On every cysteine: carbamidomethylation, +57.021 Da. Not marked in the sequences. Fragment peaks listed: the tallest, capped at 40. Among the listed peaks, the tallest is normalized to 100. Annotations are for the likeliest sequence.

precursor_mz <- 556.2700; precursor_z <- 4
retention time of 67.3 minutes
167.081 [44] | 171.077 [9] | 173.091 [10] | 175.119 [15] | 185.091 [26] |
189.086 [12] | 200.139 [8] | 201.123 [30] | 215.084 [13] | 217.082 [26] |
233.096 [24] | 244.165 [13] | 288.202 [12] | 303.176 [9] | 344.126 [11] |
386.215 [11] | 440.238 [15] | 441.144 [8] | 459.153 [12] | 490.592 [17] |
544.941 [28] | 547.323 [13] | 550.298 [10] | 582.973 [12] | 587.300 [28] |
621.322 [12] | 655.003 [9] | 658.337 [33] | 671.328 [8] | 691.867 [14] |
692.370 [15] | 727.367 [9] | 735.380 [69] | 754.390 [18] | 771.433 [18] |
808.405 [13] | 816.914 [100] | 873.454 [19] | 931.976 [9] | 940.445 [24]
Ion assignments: 171.077 internal ST-H2O; 175.119 y1; 189.086 internal ST; 217.082 internal TD; 233.096 a2; 303.176 y2; 344.126 b3-H2O; 386.215 y6²⁺; 440.238 y3; 459.153 b4-H2O; 490.592 y12³⁺; 544.941 y13³⁺; 587.300 y4; 658.337 y5; 691.867 y11²⁺; 692.370 y11²⁺ 13C; 735.380 y12²⁺; 754.390 y6-NH3; 771.433 y6; 808.405 y13-NH3²⁺; 816.914 y13²⁺; 873.454 y14²⁺
Best match: EMTDIYSTREPQLAFHQR
Chance of being right: 99%
Lower-ranked matches: none
Theoretical neutral mass: 2221.0586 Da
Error: -3.5 ppm
Explained intensity: 66%
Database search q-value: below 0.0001
Residues whose order the peaks leave open: E1-D4, T8-Q12

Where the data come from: The sample analysed here came from Cricetulus griseus. Sample details: strain: CHO-K1 (monoclonal antibody producing); material: cells; medium: SFM-II; treatment: 37 °C (no shift). The digesting enzyme was trypsin. How were the spectra acquired? On Orbitrap Eclipse, using HCD.